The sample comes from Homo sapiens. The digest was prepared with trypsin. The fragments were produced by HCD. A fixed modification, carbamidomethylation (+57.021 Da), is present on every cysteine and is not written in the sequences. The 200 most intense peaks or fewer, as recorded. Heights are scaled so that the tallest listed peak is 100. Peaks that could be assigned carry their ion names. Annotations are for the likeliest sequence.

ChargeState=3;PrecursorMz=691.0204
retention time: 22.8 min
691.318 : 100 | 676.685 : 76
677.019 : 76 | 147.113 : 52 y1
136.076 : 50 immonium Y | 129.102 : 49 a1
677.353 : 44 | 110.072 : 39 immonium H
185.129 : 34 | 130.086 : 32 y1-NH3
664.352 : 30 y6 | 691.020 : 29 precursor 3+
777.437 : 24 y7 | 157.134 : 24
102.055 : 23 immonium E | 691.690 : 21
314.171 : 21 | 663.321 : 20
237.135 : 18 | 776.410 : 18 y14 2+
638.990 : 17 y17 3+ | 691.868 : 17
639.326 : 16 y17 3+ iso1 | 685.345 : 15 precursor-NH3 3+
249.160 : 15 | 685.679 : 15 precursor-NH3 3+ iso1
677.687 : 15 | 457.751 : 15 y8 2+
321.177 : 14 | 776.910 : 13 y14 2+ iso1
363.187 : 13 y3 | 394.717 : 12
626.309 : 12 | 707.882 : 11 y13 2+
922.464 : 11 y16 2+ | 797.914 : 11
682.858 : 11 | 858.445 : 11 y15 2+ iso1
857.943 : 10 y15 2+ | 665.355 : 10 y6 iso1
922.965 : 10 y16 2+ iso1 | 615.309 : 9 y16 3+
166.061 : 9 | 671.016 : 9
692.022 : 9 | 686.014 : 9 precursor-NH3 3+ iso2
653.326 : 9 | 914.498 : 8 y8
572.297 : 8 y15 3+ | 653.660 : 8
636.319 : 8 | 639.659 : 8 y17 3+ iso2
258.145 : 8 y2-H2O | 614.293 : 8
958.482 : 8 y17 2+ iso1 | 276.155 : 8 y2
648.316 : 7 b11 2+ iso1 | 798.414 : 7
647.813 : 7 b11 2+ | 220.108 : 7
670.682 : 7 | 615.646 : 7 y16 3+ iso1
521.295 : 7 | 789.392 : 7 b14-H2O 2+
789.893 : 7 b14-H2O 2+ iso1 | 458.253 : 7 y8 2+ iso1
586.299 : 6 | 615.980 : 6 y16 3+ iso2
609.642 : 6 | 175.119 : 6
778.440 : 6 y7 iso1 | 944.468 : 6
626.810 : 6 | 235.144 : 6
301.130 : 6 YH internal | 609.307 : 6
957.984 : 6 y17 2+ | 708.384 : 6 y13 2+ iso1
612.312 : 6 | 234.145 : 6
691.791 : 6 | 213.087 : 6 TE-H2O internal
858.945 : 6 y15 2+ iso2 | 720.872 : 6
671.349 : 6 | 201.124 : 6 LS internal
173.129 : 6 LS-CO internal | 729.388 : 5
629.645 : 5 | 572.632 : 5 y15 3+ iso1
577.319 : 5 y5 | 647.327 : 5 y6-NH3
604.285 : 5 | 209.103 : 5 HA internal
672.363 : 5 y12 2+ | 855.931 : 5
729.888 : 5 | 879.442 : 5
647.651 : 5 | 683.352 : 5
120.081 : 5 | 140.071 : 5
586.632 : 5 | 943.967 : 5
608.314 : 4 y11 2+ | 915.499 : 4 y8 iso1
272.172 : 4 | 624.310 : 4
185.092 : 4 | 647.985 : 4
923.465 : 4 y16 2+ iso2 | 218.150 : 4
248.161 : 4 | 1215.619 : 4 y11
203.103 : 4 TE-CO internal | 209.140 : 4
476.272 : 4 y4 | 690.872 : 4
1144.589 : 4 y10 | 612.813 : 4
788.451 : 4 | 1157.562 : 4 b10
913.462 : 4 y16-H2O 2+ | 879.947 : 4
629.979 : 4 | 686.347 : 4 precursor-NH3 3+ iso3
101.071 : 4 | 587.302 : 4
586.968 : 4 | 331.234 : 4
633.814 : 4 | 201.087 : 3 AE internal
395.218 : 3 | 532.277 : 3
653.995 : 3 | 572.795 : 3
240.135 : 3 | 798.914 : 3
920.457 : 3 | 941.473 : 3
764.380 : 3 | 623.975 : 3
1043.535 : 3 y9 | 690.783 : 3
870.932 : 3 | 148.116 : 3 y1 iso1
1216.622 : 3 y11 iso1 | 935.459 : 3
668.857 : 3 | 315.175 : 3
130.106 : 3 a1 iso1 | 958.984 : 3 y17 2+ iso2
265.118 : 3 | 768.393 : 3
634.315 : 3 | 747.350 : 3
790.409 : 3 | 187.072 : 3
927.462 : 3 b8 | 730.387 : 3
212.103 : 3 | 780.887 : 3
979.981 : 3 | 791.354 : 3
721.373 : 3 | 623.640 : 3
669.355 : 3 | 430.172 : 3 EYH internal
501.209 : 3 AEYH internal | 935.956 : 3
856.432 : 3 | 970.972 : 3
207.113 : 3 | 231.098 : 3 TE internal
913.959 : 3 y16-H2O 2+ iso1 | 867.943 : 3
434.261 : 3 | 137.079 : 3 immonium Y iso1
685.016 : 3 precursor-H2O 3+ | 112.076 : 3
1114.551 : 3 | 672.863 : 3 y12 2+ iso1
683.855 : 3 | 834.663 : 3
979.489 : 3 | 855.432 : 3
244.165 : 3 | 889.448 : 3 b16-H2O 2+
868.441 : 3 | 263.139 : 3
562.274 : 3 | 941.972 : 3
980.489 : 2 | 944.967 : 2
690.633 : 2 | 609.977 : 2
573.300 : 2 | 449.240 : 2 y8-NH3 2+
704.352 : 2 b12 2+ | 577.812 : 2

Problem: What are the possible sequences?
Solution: [+43.0058]-LAEYHAKATEHLSTLSEK (0.98)